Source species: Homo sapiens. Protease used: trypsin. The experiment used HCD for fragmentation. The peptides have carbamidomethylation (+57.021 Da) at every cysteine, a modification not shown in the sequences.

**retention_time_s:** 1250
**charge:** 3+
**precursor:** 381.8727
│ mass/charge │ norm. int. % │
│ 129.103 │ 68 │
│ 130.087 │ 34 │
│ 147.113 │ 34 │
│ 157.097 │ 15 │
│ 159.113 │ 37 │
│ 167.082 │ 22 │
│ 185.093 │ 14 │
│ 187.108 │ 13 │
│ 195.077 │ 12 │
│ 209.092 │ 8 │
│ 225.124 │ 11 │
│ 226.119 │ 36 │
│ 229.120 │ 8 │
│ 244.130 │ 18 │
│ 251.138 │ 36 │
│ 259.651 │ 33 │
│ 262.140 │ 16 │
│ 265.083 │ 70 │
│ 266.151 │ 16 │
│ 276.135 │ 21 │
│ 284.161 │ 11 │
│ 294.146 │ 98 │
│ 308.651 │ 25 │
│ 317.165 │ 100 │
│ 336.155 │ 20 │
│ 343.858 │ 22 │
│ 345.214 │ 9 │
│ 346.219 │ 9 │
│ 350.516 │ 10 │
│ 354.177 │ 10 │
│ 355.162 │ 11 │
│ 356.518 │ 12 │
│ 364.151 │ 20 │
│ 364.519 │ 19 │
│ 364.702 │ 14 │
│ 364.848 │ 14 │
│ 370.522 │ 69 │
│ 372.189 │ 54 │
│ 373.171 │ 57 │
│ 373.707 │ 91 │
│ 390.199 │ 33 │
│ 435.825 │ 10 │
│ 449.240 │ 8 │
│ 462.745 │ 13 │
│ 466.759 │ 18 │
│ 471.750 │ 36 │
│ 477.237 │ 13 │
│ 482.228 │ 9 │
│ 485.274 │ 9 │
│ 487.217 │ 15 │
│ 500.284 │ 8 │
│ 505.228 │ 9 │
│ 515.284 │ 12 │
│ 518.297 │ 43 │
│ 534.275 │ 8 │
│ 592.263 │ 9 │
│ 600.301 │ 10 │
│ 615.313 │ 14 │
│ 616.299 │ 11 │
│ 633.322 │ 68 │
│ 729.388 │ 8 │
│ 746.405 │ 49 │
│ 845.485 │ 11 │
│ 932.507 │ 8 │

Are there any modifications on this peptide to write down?
No, none to report.

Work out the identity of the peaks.
317.165 -> y5^2, 373.707 -> y6^2, 633.322 -> y5, 129.103 -> y1-H2O, 373.171 -> y3-NH3, 372.189 -> y3-H2O, 746.405 -> y6, 518.297 -> y4, 159.113 -> internal SV-CO, 251.138 -> y4-NH3^2, 147.113 -> y1, 130.087 -> y1-NH3, 259.651 -> y4^2, 390.199 -> y3, 308.651 -> y5-NH3^2, 343.858 -> y9^3, 167.082 -> internal PS-H2O, 244.130 -> y2-H2O, 466.759 -> y8^2, 266.151 -> internal PSV-H2O, 262.140 -> y2, 157.097 -> internal PS-CO, 487.217 -> internal DKQD, 185.093 -> internal PS, 615.313 -> y5-H2O, 364.702 -> y6-H2O^2, 187.108 -> internal SV, 195.077 -> b2-NH3, 515.284 -> y9^2, 284.161 -> internal PSV, 616.299 -> y5-NH3, 485.274 -> internal IDKQ, 229.120 -> internal ID, 500.284 -> y4-H2O, 932.507 -> y8

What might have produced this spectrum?
NPSVIDKQDK
How sure: very strong, 99%